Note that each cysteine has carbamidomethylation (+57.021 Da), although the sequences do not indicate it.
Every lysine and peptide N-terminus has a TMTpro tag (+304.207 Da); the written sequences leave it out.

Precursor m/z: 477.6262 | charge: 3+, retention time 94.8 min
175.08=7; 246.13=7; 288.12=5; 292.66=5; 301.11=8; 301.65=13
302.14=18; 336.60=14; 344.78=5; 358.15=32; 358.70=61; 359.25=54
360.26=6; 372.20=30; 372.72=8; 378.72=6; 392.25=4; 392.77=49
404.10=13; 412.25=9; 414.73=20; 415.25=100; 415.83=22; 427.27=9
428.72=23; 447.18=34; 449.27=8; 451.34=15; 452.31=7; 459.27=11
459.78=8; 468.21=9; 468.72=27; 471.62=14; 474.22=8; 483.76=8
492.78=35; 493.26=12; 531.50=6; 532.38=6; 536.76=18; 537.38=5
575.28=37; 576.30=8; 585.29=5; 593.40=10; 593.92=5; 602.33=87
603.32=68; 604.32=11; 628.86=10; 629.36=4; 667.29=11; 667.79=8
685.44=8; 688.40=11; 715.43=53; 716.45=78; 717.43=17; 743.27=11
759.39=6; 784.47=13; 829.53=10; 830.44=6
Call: INALLQDIAR, probability 0.99
Calculated monoisotopic mass: 1429.8578 Da
Bond coverage: 8 of 9
Protein match: Endoribonuclease YoeB (KY5_3664, A0A291QAN1)
Residues: 27-36
Order taken from the database: I1-N2
Fragment annotation:
175.08=7 y1; 246.13=7 y2; 288.12=5 ?; 292.66=5 y5-H2O++; 301.11=8 ?; 301.65=13 y5++
302.14=18 ?; 336.60=14 ?; 344.78=5 ?; 358.15=32 ?; 358.70=61 y6++; 359.25=54 y3
360.26=6 y3 isotope; 372.20=30 ?; 372.72=8 ?; 378.72=6 ?; 392.25=4 ?; 392.77=49 ?
404.10=13 ?; 412.25=9 ?; 414.73=20 y7++; 415.25=100 ?; 415.83=22 ?; 427.27=9 ?
428.72=23 ?; 447.18=34 ?; 449.27=8 ?; 451.34=15 ?; 452.31=7 ?; 459.27=11 ?
459.78=8 ?; 468.21=9 ?; 468.72=27 ?; 471.62=14 precursor-H2O+++; 474.22=8 y4; 483.76=8 ?
492.78=35 ?; 493.26=12 ?; 531.50=6 ?; 532.38=6 b2; 536.76=18 b7++; 537.38=5 ?
575.28=37 a3; 576.30=8 ?; 585.29=5 ?; 593.40=10 b8++; 593.92=5 ?; 602.33=87 y5
603.32=68 ?; 604.32=11 ?; 628.86=10 b9++; 629.36=4 ?; 667.29=11 ?; 667.79=8 ?
685.44=8 ?; 688.40=11 ?; 715.43=53 y6; 716.45=78 b4; 717.43=17 b4 isotope; 743.27=11 ?
759.39=6 ?; 784.47=13 ?; 829.53=10 b5; 830.44=6 b5 isotope

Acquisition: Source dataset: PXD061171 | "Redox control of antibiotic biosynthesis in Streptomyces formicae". The sample originates from Streptomyces formicae. Sample details: material: whole-cell biomass; medium: SFM agar; time: 5 days growth. Proteins were subjected to digestion with trypsin. Fragmentation: CID; instrument: Orbitrap Eclipse. The fragment scans are low resolution (about ±0.5 m/z).